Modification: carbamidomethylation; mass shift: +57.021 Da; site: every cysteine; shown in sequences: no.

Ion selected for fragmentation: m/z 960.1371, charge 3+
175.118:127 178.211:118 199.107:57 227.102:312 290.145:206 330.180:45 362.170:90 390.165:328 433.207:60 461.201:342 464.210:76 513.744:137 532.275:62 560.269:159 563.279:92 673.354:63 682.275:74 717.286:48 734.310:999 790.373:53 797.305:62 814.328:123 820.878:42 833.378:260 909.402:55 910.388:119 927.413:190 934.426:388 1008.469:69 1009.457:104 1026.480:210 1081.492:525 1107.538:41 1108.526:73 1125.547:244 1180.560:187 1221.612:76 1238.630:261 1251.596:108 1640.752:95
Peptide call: QAADQNADLVVLPEYAVFTVPTMDDR
Estimated confidence: 99%
PTMs: none
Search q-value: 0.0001
Protein: Nitrilase/cyanide hydratase and apolipoprotein N-acyltransferase (MSMEG_3347, A0QXL6)
Protein positions: 29-54
Organism: Mycolicibacterium smegmatis
Neutral mass: 2877.389 Da
Labelled peaks: y(1) (175.118) | internal PT (199.107) | internal PE (227.102) | y(2) (290.145) | internal PEY (390.165) | internal PEYA (461.201) | internal PEYAV (560.269) | b(7)-NH3 (682.275) | y(6)-NH3 (717.286) | y(6) (734.310) | b(8)-NH3 (797.305) | b(8) (814.328) | y(14)^2 (820.878) | y(7) (833.378) | b(9)-H2O (909.402) | b(9)-NH3 (910.388) | b(9) (927.413) | y(8) (934.426) | b(10)-H2O (1008.469) | b(10)-NH3 (1009.457) | b(10) (1026.480) | y(9) (1081.492) | b(11)-H2O (1107.538) | b(11)-NH3 (1108.526) | b(11) (1125.547) | y(10) (1180.560) | b(12)-NH3 (1221.612) | b(12) (1238.630) | y(11) (1251.596) | y(14) (1640.752)

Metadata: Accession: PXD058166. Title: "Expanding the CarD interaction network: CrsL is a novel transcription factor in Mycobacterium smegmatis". Species: Mycolicibacterium smegmatis. Conditions of this sample: material: cells; genotype: ApeB-FLAG; treatment: anhydrotetracycline induction; dose: 10 ng/mL anhydrotetracycline; time: stationary phase (24 h); medium: Middlebrook 7H9 with 0.2% glycerol and 0.05% Tween 80; extract: anti-FLAG immunoprecipitation eluate. Peptides were produced with trypsin as the protease. The mass spectrometer used was Orbitrap Fusion Lumos, with HCD as the fragmentation method.